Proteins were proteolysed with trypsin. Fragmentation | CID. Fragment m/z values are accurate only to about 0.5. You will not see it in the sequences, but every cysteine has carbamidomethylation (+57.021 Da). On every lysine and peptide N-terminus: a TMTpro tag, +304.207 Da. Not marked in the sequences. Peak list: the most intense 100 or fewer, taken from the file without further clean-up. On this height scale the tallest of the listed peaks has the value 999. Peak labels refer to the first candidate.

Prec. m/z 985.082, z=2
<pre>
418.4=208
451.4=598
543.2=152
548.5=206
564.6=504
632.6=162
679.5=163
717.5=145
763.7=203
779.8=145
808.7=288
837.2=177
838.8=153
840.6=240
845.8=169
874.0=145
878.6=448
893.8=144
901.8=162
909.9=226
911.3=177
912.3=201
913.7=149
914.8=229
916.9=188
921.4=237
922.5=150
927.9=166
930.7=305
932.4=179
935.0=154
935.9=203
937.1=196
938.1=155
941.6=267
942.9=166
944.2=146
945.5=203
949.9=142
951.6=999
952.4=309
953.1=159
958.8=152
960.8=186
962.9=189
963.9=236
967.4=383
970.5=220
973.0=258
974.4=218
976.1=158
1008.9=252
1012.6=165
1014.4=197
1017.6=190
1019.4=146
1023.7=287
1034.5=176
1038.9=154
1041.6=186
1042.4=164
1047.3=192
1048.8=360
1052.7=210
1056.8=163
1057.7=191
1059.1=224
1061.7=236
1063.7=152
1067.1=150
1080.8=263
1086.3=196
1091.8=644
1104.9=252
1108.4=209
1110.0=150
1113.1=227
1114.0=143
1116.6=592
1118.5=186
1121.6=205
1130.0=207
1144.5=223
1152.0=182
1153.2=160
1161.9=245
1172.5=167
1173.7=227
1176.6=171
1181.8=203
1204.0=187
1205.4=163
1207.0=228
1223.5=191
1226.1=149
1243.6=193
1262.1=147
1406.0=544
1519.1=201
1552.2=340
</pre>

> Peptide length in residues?
12 residues long.

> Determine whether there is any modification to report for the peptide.
No, there is none to report.

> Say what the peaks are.
418.4  b1
451.4  y1
564.6  y2
632.6  b3
679.5  y3
763.7  b4
808.7  y4
878.6  b5
935.9  b6
976.1  prec-H2O^2
1048.8  b7
1091.8  y7
1161.9  b8
1207.0  y8
1406.0  b10
1519.1  b11
1552.2  y11

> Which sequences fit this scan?
ILTMDGLIEDIK
Probability correct: 0.99

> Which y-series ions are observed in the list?
y1, y2, y3, y4, y7, y8 and y11.

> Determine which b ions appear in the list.
b1, b3, b4, b5, b6, b7, b8, b10 and b11.

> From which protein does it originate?
Small ribosomal subunit protein bS21m (MRPS21, P82921), residues 29 to 40.